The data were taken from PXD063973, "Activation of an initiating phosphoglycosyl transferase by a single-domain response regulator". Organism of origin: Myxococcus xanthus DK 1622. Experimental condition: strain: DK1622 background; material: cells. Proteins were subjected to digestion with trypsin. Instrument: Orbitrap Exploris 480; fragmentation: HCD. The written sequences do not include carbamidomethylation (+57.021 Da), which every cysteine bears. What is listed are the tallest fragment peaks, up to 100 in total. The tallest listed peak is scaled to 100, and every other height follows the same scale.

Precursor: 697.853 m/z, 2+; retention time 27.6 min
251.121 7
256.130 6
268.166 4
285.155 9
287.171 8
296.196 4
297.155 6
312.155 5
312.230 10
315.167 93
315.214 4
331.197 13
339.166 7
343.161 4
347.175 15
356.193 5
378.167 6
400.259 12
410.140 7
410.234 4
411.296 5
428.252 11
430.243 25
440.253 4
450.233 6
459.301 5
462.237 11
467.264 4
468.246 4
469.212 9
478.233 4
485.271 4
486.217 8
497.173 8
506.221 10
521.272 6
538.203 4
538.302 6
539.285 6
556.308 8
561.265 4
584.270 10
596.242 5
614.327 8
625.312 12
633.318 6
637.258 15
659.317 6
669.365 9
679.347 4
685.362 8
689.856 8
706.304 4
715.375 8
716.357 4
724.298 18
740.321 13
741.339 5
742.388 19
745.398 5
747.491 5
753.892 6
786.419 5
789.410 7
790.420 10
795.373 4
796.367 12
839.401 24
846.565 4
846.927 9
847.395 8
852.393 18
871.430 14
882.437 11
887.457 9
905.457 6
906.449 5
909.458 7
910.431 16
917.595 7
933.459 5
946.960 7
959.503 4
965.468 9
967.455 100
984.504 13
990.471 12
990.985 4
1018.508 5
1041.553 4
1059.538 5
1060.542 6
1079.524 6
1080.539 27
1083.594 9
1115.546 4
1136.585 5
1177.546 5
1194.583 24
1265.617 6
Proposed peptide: SLNLGAVDYMSKP
Confidence: secure, 99%
Chemical formula: C61H99N15O20S | Matched intensity: 45% | Cleavages seen: 8 of 12 | Stretches of unproven order: S1-L2, D8-Y9, S11-P13
Marked peaks: 967.455 y9 | 315.167 b3 | 1080.539 y10 | 839.401 y7 | 1194.583 y11 | 910.431 y8 | 347.175 MSK internal | 740.321 y6 | 331.197 y3 | 462.237 y4 | 428.252 b4 | 285.155 NLG internal | 287.171 a3 | 497.173 DYMS internal | 556.308 b6 | 410.140 DYM internal | 378.167 VDY internal | 538.302 b6-H2O | 297.155 b3-H2O | 539.285 b6-NH3 | 356.193 NLGA internal | 933.459 b9 | 1177.546 y11-NH3 | 343.161 GAVD internal | 467.264 b5-H2O | 485.271 b5 | 468.246 b5-NH3